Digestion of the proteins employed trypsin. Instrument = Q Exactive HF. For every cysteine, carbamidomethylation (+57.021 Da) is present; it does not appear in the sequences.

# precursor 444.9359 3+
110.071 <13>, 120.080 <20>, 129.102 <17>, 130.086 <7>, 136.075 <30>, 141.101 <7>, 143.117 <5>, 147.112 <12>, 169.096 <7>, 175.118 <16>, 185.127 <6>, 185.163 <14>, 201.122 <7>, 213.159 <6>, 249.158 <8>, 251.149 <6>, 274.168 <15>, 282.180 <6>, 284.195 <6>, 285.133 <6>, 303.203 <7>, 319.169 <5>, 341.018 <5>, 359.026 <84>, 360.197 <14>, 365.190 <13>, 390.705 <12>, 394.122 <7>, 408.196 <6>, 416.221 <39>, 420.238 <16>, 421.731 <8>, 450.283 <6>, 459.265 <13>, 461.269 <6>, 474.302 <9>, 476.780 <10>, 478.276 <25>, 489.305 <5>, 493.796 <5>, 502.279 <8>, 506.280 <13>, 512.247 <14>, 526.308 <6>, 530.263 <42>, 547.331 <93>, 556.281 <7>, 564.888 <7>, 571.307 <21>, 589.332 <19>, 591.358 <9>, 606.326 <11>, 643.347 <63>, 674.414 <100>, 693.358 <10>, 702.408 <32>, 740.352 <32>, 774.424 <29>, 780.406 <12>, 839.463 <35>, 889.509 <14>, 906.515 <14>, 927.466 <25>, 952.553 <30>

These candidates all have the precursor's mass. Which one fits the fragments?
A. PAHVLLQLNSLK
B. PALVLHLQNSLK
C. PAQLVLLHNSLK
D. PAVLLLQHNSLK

PALVLHLQNSLK, candidate B. Count the b and y ions that match: 5 for A, 12 for B, 4 for C and 8 for D.

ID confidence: 99%
Fragment matches:
immonium H 110.071
y1-H2O 129.102
y1-NH3 130.086
a2 141.101
y1 147.112
b2 169.096
b3 282.180
y7++ 420.238
y4 461.269
y8++ 476.780
b9++ 493.796
y9++ 526.308
y5 589.332
y6 702.408
y7 839.463
y8 952.553